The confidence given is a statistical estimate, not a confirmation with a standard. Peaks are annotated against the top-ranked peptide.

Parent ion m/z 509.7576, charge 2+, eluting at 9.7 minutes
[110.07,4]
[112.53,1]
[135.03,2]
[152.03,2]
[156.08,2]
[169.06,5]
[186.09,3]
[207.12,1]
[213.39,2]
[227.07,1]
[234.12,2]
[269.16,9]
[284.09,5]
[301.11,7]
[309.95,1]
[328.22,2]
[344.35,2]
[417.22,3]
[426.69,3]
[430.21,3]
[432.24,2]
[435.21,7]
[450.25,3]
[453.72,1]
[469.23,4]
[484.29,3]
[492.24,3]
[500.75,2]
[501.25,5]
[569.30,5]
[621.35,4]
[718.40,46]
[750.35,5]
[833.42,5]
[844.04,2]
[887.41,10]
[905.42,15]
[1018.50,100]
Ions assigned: 1018.50 -> p+, 718.40 -> y6+, 887.41 -> b8+, 269.16 -> y2+, 301.11 -> b3+, 435.21 -> b8-H2O++, 501.25 -> p-NH3++, 833.42 -> y7+, 750.35 -> b7+, 284.09 -> b3-NH3+, 169.06 -> b2-NH3+, 621.35 -> y5+, 110.07 -> immonium H, 186.09 -> b2+, 484.29 -> y4+, 417.22 -> y7++, 450.25 -> PHSK internal, 500.75 -> p-H2O++
Best hit: GQDPHSKHL
Estimated probability: 0.99
Mods: none
Elemental formula: C43H67N15O14
Calculated monoisotopic mass: 1017.4992 Da
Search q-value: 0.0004
From protein: Thioredoxin domain-containing protein 5 (TXNDC5, Q8NBS9)
Protein positions: 57-65
Protein's organism: Homo sapiens
Stretches of unproven order: G1-Q2, S6-K7

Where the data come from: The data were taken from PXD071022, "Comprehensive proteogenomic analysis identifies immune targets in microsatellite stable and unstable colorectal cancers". Species: Homo sapiens. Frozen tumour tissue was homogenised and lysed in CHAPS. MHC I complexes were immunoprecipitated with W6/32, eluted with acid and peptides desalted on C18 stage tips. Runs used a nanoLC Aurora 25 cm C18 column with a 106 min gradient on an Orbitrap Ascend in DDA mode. Experimental condition: material: primary tumor tissue (colon); clinical group: mucinous adenocarcinoma; extract: HLA class I peptides (W6/32 immunoprecipitation). The peptides went into the measurement without being digested by a protease. Spectra from Orbitrap Ascend.